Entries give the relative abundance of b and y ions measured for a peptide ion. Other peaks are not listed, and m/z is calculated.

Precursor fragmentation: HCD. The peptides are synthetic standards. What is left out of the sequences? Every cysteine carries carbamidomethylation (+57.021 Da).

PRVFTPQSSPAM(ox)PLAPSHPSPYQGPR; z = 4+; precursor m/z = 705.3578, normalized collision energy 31
175.119 | 3 = y1
254.161 | 4 = b2
272.172 | 1 = y2
301.176 | 3 = b5^2+
329.193 | 4 = y3
349.703 | 15 = b6^2+
353.230 | 2 = b3
359.188 | 6 = y6^2+
402.704 | 1 = y7^2+
413.732 | 22 = b7^2+
451.230 | 23 = y8^2+
457.248 | 12 = b8^2+
457.252 | 12 = y4
500.298 | 8 = b4
500.764 | 5 = b9^2+
501.928 | 10 = y14^3+
519.759 | 6 = y9^2+
550.940 | 8 = y15^3+
563.275 | 2 = y10^2+
584.809 | 11 = b11^2+
601.346 | 52 = b5
606.970 | 35 = y17^3+
611.802 | 34 = y11^2+
620.315 | 2 = y5
635.981 | 5 = y18^3+
647.320 | 21 = y12^2+
658.327 | 7 = b12^2+
701.354 | 1 = b20^3+
703.862 | 7 = y13^2+
717.368 | 18 = y6
740.029 | 2 = y21^3+
752.389 | 100 = y14^2+
798.914 | 1 = b15^2+
804.400 | 5 = y7
825.906 | 10 = y15^2+
861.425 | 7 = y16^2+
901.453 | 42 = y8
909.951 | 22 = y17^2+
913.489 | 6 = b8
953.467 | 4 = y18^2+
996.983 | 5 = y19^2+
1000.521 | 22 = b9
1038.512 | 3 = y9
1125.544 | 2 = y10
1168.611 | 4 = b11
1222.596 | 18 = y11
1293.633 | 3 = y12
1315.646 | 2 = b12
1406.718 | 1 = y13
1503.770 | 4 = y14

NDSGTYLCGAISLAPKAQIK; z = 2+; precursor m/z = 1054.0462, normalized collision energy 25
260.197 | 13 = y2
475.178 | 13 = b5
638.242 | 14 = b6
684.440 | 100 = y6
751.326 | 26 = b7
755.477 | 57 = y7
816.961 | 24 = y15^2+
868.561 | 14 = y8
895.995 | 20 = y17^2+
924.451 | 13 = b18^2+
939.511 | 82 = y18^2+
955.594 | 91 = y9
980.993 | 16 = b19^2+
997.025 | 14 = y19^2+
1039.415 | 18 = b10
1068.678 | 36 = y10
1139.715 | 14 = y11
1196.736 | 59 = y12
1356.767 | 78 = y13
1423.652 | 19 = b14
1469.851 | 40 = y14
1632.914 | 14 = y15

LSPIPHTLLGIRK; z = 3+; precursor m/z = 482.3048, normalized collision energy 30
147.113 | 7 = y1
201.123 | 19 = b2
298.176 | 2 = b3
303.214 | 1 = y2
469.301 | 6 = y8^2+
473.319 | 9 = y4
517.827 | 100 = y9^2+
574.369 | 7 = y10^2+
586.404 | 8 = y5
622.896 | 21 = y11^2+
666.411 | 9 = y12^2+
699.488 | 5 = y6
800.535 | 11 = y7
937.594 | 2 = y8
1034.647 | 13 = y9

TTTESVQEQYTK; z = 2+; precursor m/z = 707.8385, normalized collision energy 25
147.113 | 9 = y1
203.103 | 58 = b2
248.160 | 17 = y2
411.224 | 26 = y3
433.193 | 12 = b4
520.225 | 5 = b5
539.282 | 22 = y4
606.791 | 65 = y10^2+
619.293 | 5 = b6
657.315 | 7 = y11^2+
668.325 | 36 = y5
796.384 | 76 = y6
895.452 | 43 = y7
982.484 | 100 = y8
1111.527 | 41 = y9
1212.574 | 81 = y10

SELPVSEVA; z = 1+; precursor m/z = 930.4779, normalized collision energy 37
189.123 | 15 = y2
217.082 | 100 = b2
318.166 | 1 = y3
330.166 | 23 = b3
405.198 | 2 = y4
427.219 | 14 = b4
526.287 | 6 = b5
601.319 | 7 = y6
613.319 | 1 = b6
742.362 | 1 = b7

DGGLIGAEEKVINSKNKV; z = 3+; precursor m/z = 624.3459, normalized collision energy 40
118.086 | 2 = y1
173.056 | 30 = b2
230.077 | 100 = b3
246.181 | 13 = y2
343.161 | 22 = b4
360.224 | 9 = y3
488.319 | 4 = y4
513.267 | 1 = b6
515.324 | 2 = y9^2+
575.351 | 4 = y5
579.846 | 1 = y10^2+
644.367 | 2 = y11^2+
679.886 | 1 = y12^2+
689.394 | 8 = y6
708.396 | 7 = y13^2+
764.938 | 2 = y14^2+
802.478 | 9 = y7
901.547 | 8 = y8
1029.641 | 3 = y9
1158.684 | 2 = y10

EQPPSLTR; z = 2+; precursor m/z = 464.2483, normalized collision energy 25
175.119 | 1 = y1
258.108 | 12 = b2
276.167 | 2 = y2
287.171 | 3 = y5^2+
335.698 | 100 = y6^2+
355.161 | 1 = b3
389.251 | 1 = y3
476.283 | 3 = y4
573.336 | 14 = y5
670.388 | 61 = y6
798.447 | 1 = y7

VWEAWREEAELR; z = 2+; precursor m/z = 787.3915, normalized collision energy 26
175.119 | 20 = y1
286.155 | 12 = b2
288.203 | 100 = y2
415.198 | 3 = b3
486.235 | 3 = b4
488.283 | 18 = y4
580.296 | 35 = y9^2+
617.325 | 8 = y5
643.794 | 2 = b10^2+
737.857 | 2 = y11^2+
746.368 | 7 = y6
828.415 | 3 = b6
957.458 | 6 = b7
1086.500 | 17 = b8
1157.537 | 2 = b9
1286.580 | 71 = b10
1399.664 | 11 = b11

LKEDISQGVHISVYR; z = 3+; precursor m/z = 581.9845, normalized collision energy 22
242.186 | 17 = b2
371.229 | 3 = b3
387.716 | 6 = y6^2+
486.256 | 2 = b4
524.283 | 6 = y4
554.293 | 7 = b10^2+
573.307 | 13 = y10^2+
610.835 | 6 = b11^2+
629.849 | 11 = y11^2+
637.367 | 2 = y5
687.362 | 13 = y12^2+
751.884 | 100 = y13^2+
774.426 | 5 = y6
1145.606 | 2 = y10

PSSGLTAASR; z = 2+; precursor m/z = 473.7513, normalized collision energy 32
175.119 | 21 = y1
185.092 | 27 = b2
262.151 | 3 = y2
272.124 | 4 = b3
329.146 | 3 = b4
333.188 | 4 = y3
404.225 | 12 = y4
442.230 | 3 = b5
505.273 | 35 = y5
618.357 | 13 = y6
675.378 | 23 = y7
762.410 | 70 = y8
849.442 | 100 = y9

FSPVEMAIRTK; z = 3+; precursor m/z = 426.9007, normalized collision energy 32
147.113 | 29 = y1
235.108 | 24 = b2
248.160 | 9 = y2
360.215 | 7 = y6^2+
404.262 | 15 = y3
424.737 | 8 = y7^2+
474.271 | 19 = y8^2+
516.271 | 3 = b9^2+
517.346 | 26 = y4
522.797 | 36 = y9^2+
566.313 | 7 = y10^2+
588.383 | 46 = y5
719.423 | 63 = y6
848.466 | 100 = y7
947.534 | 34 = y8

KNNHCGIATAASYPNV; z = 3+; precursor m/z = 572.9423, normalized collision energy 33
118.086 | 28 = y1
232.129 | 28 = y2
329.182 | 100 = y3
356.153 | 3 = b6^2+
412.695 | 9 = b7^2+
448.214 | 18 = b8^2+
492.245 | 5 = y4
494.247 | 8 = b4
498.738 | 24 = b9^2+
534.256 | 40 = b10^2+
569.775 | 45 = b11^2+
613.291 | 45 = b12^2+
654.278 | 3 = b5
680.819 | 8 = y13^2+
694.822 | 14 = b13^2+
711.299 | 3 = b6
721.352 | 1 = y7
743.349 | 2 = b14^2+
800.370 | 3 = b15^2+
824.383 | 9 = b7
895.420 | 7 = b8
996.468 | 3 = b9
1067.505 | 3 = b10
1138.542 | 3 = b11
1225.574 | 4 = b12

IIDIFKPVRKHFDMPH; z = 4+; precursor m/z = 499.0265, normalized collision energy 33
156.077 | 100 = y1
227.175 | 11 = b2
253.130 | 36 = y2
342.202 | 10 = b3
384.170 | 8 = y3
392.166 | 2 = y6^2+
421.885 | 3 = y10^3+
464.584 | 4 = y11^3+
513.607 | 9 = y12^3+
551.301 | 12 = y13^3+
589.643 | 46 = y14^3+
627.338 | 25 = y15^3+
632.324 | 64 = y10^2+
646.265 | 4 = y5
696.372 | 16 = y11^2+
769.906 | 21 = y12^2+
783.324 | 2 = y6
826.448 | 3 = y13^2+
883.962 | 5 = y14^2+